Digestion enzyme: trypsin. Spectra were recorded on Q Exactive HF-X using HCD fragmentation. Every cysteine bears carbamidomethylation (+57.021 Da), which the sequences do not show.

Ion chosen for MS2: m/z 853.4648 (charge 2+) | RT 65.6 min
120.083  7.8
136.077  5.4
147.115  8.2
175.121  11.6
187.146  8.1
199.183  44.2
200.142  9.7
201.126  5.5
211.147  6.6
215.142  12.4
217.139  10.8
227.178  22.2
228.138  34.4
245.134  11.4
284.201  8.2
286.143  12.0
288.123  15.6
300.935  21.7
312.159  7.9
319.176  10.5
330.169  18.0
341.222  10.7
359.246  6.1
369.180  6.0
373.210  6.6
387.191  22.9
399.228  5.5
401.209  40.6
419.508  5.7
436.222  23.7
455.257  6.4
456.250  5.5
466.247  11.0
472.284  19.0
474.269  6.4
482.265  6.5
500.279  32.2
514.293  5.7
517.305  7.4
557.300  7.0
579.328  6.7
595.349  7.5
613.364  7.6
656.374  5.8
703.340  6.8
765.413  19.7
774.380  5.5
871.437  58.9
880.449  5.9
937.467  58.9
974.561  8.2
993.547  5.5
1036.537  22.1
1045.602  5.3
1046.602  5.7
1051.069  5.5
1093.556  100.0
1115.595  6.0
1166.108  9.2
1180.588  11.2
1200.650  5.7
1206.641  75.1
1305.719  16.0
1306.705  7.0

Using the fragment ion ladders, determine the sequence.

Taking the precursor at m/z 853.4648 with its charge of 2+, we get a neutral mass of 1704.915 Da.

Starting from water plus a proton (19.018), the y series reads from the C-terminus:
y1 175.121: +156.103 = R
y3 319.176: +144.055 = possibly G + S
y4 466.247: +147.071 = F
y5 579.328: +113.081 = L/I
y6 765.413: +186.085 = W
y7 880.449: +115.036 = D
y8 937.467: +57.018 = G
y9 1036.537: +99.070 = V
y10 1093.556: +57.019 = G
y11 1206.641: +113.085 = L/I
y12 1305.719: +99.078 = V
Whole peptide (MH+) minus the last y ion: 400.20 = an unresolved gap

b series, N-terminal residue first, counted from a proton (1.007):
b2 215.142: +214.135 = possibly L/I + T
b3 330.169: +115.027 = D
b4 401.209: +71.040 = A
b5 500.279: +99.070 = V
b6 613.364: +113.085 = L/I

What the steps support is [214.135]DAVLGVGDWLF[144.055]R; they leave the rest open. Read L as L or I.

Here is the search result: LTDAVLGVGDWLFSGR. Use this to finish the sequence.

Gap 214.135 -> LT (214.132)
Gap 144.055 -> SG (144.053)
The peptide's calculated mass is 1704.884 Da.

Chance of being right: 0.99
Fragment matches: immonium F (120.083), y1 (175.121), a2 (187.146), b2 (215.142), int. AVL (284.201), int. DAV (286.143), int. TDA (288.123), b3-H2O (312.159), y3 (319.176), b3 (330.169), int. AVLG (341.222), a4 (373.210), int. TDAV (387.191), int. DAVL (399.228), b4 (401.209), y4 (466.247), a5 (472.284), b5-H2O (482.265), b5 (500.279), y5 (579.328), b6-H2O (595.349), b6 (613.364), y6 (765.413), y7 (880.449), y8 (937.467), y9 (1036.537), y10 (1093.556), y11 (1206.641), y12 (1305.719)